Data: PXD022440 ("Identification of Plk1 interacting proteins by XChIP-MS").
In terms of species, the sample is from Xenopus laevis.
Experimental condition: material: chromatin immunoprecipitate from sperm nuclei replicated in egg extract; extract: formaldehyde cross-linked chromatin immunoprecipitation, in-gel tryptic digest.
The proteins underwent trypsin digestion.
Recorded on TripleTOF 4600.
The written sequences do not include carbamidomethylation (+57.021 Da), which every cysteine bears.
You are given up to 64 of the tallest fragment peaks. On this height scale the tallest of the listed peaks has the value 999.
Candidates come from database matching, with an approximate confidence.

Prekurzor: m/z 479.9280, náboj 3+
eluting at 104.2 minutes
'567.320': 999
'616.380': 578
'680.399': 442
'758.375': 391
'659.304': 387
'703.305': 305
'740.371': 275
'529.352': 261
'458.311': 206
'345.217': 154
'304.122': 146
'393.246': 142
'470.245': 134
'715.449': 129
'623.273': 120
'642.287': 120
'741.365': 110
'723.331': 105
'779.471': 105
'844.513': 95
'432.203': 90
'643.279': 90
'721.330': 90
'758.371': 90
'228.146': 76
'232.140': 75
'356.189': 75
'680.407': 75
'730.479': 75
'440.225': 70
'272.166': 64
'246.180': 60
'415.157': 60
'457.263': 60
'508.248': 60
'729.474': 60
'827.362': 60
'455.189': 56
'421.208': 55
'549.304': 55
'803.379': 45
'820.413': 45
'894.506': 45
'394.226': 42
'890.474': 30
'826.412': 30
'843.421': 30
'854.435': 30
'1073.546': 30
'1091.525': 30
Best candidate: LNQTSDVISSFVK [0.99]
Chemical formula: C63H104N16O22; Calculated mass: 1436.7511 Da; Error: +7.7 ppm; Bond coverage: 7 of 12; Neutral mass: 1436.762 Da; Order taken from the database: L1-Q3, T4-S5, V12-K13
Interpreted peaks: {"y2": 246.180, "y3": 393.246, "y5": 567.320, "y6": 680.399, "y7": 779.471, "y8": 894.506, "b3": 356.189, "b6": 659.304, "b7": 758.371, "y5-H2O": 549.304, "b7-H2O": 740.371, "b8-NH3": 854.435, "int SSFV": 421.208}